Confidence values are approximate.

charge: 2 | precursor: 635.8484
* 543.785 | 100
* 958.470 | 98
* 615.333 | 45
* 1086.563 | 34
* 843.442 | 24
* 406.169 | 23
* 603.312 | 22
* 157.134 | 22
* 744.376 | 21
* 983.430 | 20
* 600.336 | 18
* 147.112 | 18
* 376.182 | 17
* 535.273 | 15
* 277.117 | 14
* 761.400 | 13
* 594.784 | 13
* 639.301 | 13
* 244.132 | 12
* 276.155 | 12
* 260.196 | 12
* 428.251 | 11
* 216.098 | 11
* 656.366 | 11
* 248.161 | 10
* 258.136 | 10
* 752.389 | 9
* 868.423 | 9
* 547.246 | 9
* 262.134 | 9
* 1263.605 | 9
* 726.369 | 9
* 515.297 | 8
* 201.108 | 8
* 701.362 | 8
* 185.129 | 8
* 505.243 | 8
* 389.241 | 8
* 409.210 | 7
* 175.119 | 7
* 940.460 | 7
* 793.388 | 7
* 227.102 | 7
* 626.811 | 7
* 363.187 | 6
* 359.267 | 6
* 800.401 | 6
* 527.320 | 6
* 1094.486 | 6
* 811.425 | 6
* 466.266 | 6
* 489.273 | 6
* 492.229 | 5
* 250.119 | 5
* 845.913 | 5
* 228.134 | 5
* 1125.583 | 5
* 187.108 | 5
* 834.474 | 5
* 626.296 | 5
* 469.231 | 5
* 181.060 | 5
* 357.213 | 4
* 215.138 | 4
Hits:
* ALKDVEPELEK (secure, 99%)
PTMs: none; Chemical formula: C56H95N13O20; Monoisotopic mass: 1269.6816 Da; Precursor error: +0.5 ppm; Observed mass: 1269.682 Da; Residues the ladder does not order: P7-E8
Fragment matches: 147.112 [y1] | 157.134 [a2] | 185.129 [b2] | 227.102 [internal EP] | 276.155 [y2] | 357.213 [internal LKD] | 389.241 [y3] | 428.251 [b4] | 469.231 [internal EPEL] | 489.273 [b9-H2O(2+)] | 527.320 [b5] | 535.273 [y9-NH3(2+)] | 543.785 [y9(2+)] | 600.336 [y10(2+)] | 615.333 [y5] | 656.366 [b6] | 726.369 [y6-H2O] | 744.376 [y6] | 843.442 [y7] | 940.460 [y8-H2O] | 958.470 [y8] | 1086.563 [y9]

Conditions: Sample: Arabidopsis thaliana. Experimental condition: material: cell suspension culture; extract: GSrhino affinity purification, on-bead digest. For digestion, trypsin was used. Measured on Q Exactive.